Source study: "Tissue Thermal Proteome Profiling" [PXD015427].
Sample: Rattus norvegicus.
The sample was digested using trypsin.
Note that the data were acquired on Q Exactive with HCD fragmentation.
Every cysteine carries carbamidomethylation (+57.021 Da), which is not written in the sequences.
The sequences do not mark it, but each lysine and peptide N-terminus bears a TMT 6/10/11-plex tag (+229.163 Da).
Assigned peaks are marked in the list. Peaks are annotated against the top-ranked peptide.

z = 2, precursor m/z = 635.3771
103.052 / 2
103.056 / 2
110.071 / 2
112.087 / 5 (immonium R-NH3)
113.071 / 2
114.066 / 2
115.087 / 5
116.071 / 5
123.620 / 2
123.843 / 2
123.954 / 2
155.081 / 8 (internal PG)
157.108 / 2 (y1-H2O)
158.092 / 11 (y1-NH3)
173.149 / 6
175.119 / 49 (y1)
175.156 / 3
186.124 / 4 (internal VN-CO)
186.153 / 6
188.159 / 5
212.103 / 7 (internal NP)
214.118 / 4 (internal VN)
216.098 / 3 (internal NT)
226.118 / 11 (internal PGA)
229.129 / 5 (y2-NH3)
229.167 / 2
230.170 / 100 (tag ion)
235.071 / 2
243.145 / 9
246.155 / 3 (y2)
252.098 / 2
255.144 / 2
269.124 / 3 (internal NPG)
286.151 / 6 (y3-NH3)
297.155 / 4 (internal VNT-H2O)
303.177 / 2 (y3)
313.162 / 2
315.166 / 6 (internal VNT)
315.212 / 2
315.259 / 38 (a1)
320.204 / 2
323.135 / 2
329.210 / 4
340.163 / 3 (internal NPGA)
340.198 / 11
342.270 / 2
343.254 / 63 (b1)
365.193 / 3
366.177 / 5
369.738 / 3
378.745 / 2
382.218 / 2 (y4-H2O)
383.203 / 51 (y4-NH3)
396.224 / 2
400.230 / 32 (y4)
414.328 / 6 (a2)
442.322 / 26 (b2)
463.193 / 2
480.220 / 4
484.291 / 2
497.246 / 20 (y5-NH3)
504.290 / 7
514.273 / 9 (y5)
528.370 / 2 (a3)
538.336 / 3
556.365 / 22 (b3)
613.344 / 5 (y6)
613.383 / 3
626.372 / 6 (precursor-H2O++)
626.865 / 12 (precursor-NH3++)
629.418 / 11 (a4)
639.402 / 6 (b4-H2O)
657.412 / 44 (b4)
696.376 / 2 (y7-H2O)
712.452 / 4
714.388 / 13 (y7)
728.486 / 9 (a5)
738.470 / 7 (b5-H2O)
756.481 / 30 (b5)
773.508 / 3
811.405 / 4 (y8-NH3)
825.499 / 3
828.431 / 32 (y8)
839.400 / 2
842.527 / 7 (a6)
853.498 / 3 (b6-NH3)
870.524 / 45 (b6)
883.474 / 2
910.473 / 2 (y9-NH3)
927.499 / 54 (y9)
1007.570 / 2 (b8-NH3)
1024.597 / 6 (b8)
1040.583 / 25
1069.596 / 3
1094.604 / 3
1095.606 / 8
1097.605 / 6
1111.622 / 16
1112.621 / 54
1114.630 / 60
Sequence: LVNTVNPGAR
Estimated probability: 99%
Mods: only the fixed ones
Chemical formula: C52[13C]4H97N16[15N]O16
Monoisotopic mass: 1268.7404 Da
Precursor error: -0.6 ppm
Matched intensity: 72%
Bonds covered: 9 of 9
Protein match: Regulator of nonsense transcripts 1 (Upf1, A0A0U1RS25)
Location: 925-934
Order taken from the database: none